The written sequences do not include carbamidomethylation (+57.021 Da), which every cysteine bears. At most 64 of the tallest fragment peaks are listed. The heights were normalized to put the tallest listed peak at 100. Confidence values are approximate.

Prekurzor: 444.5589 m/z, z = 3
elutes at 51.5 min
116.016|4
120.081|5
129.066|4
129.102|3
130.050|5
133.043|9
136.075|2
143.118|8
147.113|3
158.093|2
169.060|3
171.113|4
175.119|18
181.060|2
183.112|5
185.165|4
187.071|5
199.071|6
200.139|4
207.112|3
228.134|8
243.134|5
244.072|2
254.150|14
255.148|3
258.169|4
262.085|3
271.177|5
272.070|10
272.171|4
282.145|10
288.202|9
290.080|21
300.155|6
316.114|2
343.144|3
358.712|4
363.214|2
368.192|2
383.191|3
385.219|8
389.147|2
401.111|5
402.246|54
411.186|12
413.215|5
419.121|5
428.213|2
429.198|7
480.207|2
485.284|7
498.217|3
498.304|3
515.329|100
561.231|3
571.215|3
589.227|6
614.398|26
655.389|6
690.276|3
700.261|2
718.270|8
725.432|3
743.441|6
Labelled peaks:
  175.12 y1
  288.20 y2
  402.25 y3
  515.33 y4
  258.17 y4++
  614.40 y5
  743.44 y6
  187.07 b2
  300.16 b3
  429.20 b4
  589.23 b5
  718.27 b6
  158.09 y1-NH3
  271.18 y2-NH3
  385.22 y3-NH3
  498.30 y4-NH3
  725.43 y6-H2O
  169.06 b2-H2O
  282.15 b3-H2O
  411.19 b4-H2O
  571.22 b5-H2O
  700.26 b6-H2O
  561.23 a5
  690.28 a6
  143.12 int(GI-CO)
  171.11 int(GI)
  200.14 int(IN-CO)
  228.13 int(IN)
  243.13 int(IE)
  262.09 int(EC-CO)
  272.07 int(EC-H2O)
  290.08 int(EC)
  389.15 int(CEV)
  401.11 int(ECE-H2O)
  419.12 int(ECE)
  133.04 imm(C(cam))
Putative peptide: EGIECEVINLR
Match probability: 99%
Other candidates: -
Modified residues: only the fixed ones
Formula: C55H94N16O20S
Calculated mass: 1330.6551 Da
Precursor error: -0.2 ppm
Matched intensity: 78%
Organism: Mus musculus

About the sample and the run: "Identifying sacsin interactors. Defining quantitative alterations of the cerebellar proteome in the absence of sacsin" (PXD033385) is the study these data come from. The study's record names Homo sapiens and Mus musculus. Sample conditions: strain: C57BL/6; material: cerebellum; genotype: wild type; extract: whole tissue lysate (8 M urea); method: Orbitrap Exploris 480. The enzyme used for digestion was trypsin. Fragmentation: HCD.